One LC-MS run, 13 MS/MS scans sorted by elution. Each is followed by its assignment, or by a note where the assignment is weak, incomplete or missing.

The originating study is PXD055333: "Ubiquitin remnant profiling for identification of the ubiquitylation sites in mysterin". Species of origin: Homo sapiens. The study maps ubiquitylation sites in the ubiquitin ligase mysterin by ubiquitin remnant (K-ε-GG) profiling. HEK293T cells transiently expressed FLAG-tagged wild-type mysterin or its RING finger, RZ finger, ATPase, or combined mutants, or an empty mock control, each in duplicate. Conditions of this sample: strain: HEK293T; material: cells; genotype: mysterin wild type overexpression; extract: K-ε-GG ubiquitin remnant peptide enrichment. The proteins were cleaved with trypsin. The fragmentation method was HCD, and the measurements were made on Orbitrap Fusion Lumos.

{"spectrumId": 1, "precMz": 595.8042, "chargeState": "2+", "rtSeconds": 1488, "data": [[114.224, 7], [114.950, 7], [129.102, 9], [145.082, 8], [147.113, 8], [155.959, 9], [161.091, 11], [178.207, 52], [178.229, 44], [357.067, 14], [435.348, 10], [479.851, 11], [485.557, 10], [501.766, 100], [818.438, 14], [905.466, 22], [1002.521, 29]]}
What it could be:
- TSPSSDK[GG]VQK - 0.90
Precursor neutral mass: 1189.594 Da
Fragment annotation:
mz,ion
501.766,y8^2
1002.521,y8
905.466,y7
818.438,y6
161.091,a2
129.102,y1-H2O
147.113,y1

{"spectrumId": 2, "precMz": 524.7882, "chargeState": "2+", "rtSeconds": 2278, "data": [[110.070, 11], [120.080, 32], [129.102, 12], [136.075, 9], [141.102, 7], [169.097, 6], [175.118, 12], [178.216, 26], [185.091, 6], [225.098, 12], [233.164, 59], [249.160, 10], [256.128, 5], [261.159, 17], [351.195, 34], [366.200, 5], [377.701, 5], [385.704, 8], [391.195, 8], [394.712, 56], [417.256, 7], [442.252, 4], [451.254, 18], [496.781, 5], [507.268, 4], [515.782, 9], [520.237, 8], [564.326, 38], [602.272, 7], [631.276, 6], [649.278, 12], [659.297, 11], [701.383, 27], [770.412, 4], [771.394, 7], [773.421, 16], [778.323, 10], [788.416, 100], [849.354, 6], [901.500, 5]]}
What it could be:
- FLSHFK[GG]R - 0.99
Precursor neutral mass: 1047.562 Da
Fragment annotation:
mz,ion
788.416,y5
233.164,a2
394.712,y5^2
564.326,y3
351.195,y4^2
120.080,imm F
701.383,y4
451.254,y6^2
261.159,b2
175.118,y1
225.098,internal-SH
110.070,imm H
515.782,prec-H2O^2
385.704,y5-H2O^2
417.256,y2
771.394,y5-NH3
901.500,y6
442.252,y6-H2O^2
770.412,y5-H2O

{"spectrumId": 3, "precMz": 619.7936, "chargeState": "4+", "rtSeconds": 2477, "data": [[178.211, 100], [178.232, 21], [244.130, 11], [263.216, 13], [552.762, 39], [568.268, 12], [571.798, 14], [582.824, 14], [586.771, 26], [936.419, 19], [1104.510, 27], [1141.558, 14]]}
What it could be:
- GKSDPYHATSGALSPAK[GG]DC[Carbamidomethyl]GSQK - 0.55
- GKSDPYHATSGALSPAKDC[Carbamidomethyl]GSQK[GG] - 0.05
Precursor neutral mass: 2475.145 Da
Fragment annotation for the first candidate:
mz,ion
552.762,y9^2
1104.510,y9
586.771,b12^2
936.419,y7

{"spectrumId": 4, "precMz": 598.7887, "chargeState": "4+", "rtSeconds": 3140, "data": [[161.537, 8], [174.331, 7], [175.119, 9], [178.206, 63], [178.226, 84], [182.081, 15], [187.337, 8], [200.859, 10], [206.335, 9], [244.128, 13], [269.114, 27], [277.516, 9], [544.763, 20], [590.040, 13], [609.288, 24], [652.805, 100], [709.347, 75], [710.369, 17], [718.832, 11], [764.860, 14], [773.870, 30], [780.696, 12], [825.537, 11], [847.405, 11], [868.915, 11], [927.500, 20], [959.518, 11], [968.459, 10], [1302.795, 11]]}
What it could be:
- QAQEK[GG]FELSENC[Carbamidomethyl]SERPGLR - 0.90
Precursor neutral mass: 2391.126 Da
Fragment annotation:
mz,ion
652.805,b10^2
709.347,y12^2
773.870,y13^2
609.288,y10^2
544.763,b8^2
764.860,y13-H2O^2
847.405,y14^2
968.459,y15^2
175.119,y1

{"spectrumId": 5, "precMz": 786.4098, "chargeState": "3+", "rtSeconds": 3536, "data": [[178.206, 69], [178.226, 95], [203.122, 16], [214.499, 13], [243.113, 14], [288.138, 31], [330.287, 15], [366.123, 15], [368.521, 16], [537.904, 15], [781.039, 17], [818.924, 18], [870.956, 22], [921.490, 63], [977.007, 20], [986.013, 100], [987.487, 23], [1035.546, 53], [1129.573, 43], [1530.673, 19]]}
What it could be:
- VGMVETNSQDRPVDDVK[GG]IIK - 0.65
- VGMVETNSQDRPVDDVKIIK[GG] - 0.25
Precursor neutral mass: 2356.208 Da
Fragment annotation for the first candidate:
mz,ion
986.013,y16^2
921.490,y15^2
1035.546,y17^2
1129.573,y19^2
288.138,b3
977.007,y16-H2O^2

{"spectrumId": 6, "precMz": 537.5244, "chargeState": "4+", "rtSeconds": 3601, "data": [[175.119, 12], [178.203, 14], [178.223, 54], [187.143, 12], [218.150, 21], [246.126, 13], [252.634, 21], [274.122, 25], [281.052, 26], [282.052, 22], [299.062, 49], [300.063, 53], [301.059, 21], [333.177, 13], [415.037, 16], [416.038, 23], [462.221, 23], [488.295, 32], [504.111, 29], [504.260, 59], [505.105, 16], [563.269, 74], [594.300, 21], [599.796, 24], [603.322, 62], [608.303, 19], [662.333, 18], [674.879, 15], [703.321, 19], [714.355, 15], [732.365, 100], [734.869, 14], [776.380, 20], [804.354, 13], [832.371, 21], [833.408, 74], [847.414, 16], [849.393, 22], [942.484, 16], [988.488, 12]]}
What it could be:
- LC[Carbamidomethyl]GTDEKILANVTEDAK[GG]R - 0.90
Precursor neutral mass: 2146.068 Da
Fragment annotation:
mz,ion
732.365,y5
833.408,y6
603.322,y4
488.295,y3
274.122,b2
599.796,b11-NH3^2
608.303,b11^2
714.355,y5-H2O
804.354,b7
246.126,a2
175.119,y1

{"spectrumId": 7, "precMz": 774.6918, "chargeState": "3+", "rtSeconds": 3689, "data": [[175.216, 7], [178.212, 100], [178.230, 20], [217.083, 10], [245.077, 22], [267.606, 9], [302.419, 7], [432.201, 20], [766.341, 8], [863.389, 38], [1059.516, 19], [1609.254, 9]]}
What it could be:
- DEVYSK[GG]YYTPVPC[Carbamidomethyl]ESATAK - 0.60
Precursor neutral mass: 2321.054 Da
Fragment annotation:
mz,ion
863.389,y8
245.077,b2
432.201,y8^2
1059.516,y10
217.083,a2
766.341,y7

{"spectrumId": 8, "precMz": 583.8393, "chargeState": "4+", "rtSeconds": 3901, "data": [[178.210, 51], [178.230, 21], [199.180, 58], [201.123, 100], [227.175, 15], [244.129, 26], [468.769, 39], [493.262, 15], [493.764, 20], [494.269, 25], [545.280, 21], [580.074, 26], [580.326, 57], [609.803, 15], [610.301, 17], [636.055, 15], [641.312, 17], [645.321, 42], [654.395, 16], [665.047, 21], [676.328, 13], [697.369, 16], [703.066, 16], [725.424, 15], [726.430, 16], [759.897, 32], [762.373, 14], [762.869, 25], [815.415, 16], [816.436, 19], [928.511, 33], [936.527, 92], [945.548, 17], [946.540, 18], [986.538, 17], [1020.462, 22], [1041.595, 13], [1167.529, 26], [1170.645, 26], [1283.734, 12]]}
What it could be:
- ILSTIDRELLK[GG]PNASVALHK - 0.90
Precursor neutral mass: 2331.328 Da
Fragment annotation:
mz,ion
936.527,y9
199.180,a2
468.769,y9^2
928.511,b8
654.395,y6
227.175,b2
1041.595,b9

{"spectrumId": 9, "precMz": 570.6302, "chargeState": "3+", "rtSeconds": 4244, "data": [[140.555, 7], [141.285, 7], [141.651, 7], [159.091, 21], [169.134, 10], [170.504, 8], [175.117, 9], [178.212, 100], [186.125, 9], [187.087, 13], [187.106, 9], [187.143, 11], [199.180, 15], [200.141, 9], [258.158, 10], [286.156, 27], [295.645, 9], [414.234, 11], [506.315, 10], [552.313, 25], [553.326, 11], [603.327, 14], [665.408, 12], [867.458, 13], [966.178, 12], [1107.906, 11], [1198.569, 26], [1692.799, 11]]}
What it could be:
- VWILTDDSDIYK[GG]K - 0.80
- VWILTDDSDIYKK[GG] - 0.10
Precursor neutral mass: 1708.869 Da
Fragment annotation for the first candidate:
mz,ion
286.156,b2
1198.569,y9
552.313,y3
159.091,imm W
867.458,y6
665.408,y4
258.158,a2

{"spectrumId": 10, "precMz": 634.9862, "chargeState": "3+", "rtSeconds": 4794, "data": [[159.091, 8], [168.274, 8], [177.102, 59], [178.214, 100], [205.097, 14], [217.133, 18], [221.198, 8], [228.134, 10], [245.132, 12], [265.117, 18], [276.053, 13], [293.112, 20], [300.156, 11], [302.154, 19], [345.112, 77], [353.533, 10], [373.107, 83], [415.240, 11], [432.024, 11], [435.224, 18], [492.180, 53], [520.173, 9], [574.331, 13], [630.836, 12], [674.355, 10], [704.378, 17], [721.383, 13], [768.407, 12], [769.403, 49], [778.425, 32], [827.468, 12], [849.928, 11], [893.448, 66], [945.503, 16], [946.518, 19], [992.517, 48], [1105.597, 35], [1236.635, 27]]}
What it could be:
- GFYEGIMLVDGFK[GG]GQK - 0.80
- GFYEGIMLVDGFKGQK[GG] - 0.20
Precursor neutral mass: 1901.937 Da
Fragment annotation for the first candidate:
mz,ion
893.448,y7
177.102,a2
992.517,y8
1105.597,y9
778.425,y6
1236.635,y10
302.154,internal-GIM
704.378,y5-NH3
205.097,b2
574.331,y4
768.407,y13^2
849.928,y14^2
415.240,internal-GIML
300.156,internal-EGI

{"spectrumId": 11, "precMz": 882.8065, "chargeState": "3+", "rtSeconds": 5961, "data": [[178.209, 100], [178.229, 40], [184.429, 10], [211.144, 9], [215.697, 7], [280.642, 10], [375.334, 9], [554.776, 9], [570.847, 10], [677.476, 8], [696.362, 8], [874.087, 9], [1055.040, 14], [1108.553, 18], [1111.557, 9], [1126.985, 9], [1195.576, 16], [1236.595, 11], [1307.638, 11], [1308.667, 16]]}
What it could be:
- LTPLLSGWLDK[GG]LSPQGNYVFQR - 0.60
Precursor neutral mass: 2645.398 Da
Fragment annotation:
mz,ion
1108.553,y9
1195.576,y10
1308.667,y11
1055.040,y17^2
1111.557,y18^2
554.776,y9^2

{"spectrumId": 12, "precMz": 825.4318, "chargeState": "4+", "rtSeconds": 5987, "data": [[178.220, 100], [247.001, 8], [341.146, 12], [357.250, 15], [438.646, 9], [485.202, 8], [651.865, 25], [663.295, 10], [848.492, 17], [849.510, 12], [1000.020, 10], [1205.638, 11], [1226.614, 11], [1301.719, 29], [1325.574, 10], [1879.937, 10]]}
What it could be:
- ESK[GG]ISSLMHVPPSLFTEPNEISQYLPIK - 0.60
Precursor neutral mass: 3297.698 Da
Fragment annotation:
mz,ion
1301.719,y11
848.492,y7
357.250,y3
341.146,internal-EPN
1226.614,b10

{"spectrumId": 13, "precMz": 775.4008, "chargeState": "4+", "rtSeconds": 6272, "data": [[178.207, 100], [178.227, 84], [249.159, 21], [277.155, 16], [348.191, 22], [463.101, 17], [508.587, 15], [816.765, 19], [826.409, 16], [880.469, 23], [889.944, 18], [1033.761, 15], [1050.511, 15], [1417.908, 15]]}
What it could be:
- IYALPDDLVEVK[GG]PKMVM[Oxidation]TVFAC[Carbamidomethyl]LMGK - 0.20
- IYALPDDLVEVKPK[GG]M[Oxidation]VMTVFAC[Carbamidomethyl]LMGK - 0.20
- IYALPDDLVEVK[GG]PKM[Oxidation]VMTVFAC[Carbamidomethyl]LMGK - 0.15
Precursor neutral mass: 3097.574 Da
Fragment annotation for the first candidate:
mz,ion
348.191,b3
249.159,a2
826.409,y7
277.155,b2